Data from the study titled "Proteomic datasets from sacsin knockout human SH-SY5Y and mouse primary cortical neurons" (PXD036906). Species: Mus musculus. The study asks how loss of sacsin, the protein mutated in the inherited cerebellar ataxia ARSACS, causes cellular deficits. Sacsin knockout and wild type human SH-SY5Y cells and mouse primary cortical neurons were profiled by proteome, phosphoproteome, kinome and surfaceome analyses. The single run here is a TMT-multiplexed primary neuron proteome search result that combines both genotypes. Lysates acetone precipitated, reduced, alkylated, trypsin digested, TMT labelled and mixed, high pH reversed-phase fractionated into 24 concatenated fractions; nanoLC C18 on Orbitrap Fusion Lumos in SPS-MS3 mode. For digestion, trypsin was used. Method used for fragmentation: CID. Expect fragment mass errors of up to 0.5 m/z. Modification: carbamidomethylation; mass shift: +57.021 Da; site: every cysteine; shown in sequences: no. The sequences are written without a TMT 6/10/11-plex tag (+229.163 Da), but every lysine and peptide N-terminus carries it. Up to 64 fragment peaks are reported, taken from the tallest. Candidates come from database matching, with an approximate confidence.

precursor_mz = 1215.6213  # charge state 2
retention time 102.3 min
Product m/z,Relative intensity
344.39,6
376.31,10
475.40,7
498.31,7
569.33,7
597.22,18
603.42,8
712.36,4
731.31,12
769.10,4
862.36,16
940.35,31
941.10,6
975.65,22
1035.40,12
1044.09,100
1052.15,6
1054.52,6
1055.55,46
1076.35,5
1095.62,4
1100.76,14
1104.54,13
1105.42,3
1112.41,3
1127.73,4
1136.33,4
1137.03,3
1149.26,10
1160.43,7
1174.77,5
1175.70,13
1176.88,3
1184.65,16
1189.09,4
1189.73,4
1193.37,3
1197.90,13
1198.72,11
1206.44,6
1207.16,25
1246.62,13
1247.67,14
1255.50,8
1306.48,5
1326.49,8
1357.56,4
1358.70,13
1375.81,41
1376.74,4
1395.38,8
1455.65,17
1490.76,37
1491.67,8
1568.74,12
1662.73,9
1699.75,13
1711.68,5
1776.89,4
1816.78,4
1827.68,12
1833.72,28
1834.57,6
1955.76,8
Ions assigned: 1044.09 is y18 2+, 1055.55 is b9, 1375.81 is y10, 1490.76 is y11, 940.35 is b8, 1833.72 is y15, 975.65 is y6, 597.22 is b4, 1455.65 is b13, 1184.65 is b10, 862.36 is y5, 1358.70 is y10-NH3, 1246.62 is y9, 1175.70 is y8, 1699.75 is b15, 1104.54 is y7, 1568.74 is b14, 731.31 is y4, 1827.68 is b16, 376.31 is y1, 1662.73 is y13, 1955.76 is b17, 1326.49 is b12, 1255.50 is b11, 603.42 is y3, 1491.67 is y11 M+1, 498.31 is b3, 475.40 is y2, 569.33 is a4, 1834.57 is y15 M+1, 344.39 is b1, 1776.89 is y14, 1376.74 is y10 M+1, 1357.56 is y10-H2O, 1816.78 is y15-NH3, 1105.42 is y7 M+1, 1176.88 is y8 M+1
Plausible peptides:
  NPGVGNGDDEAAELMQQVK [confident, 99%]
Chemical formula: C96[13C]8H170N26[15N]2O36S
Share of listed intensity explained: 75%
Protein match: Microtubule-associated protein RP/EB family member 1 (Mapre1, Q61166)
Position in protein: 183-201
Protein's organism: Mus musculus
Precursor neutral mass: 2429.228 Da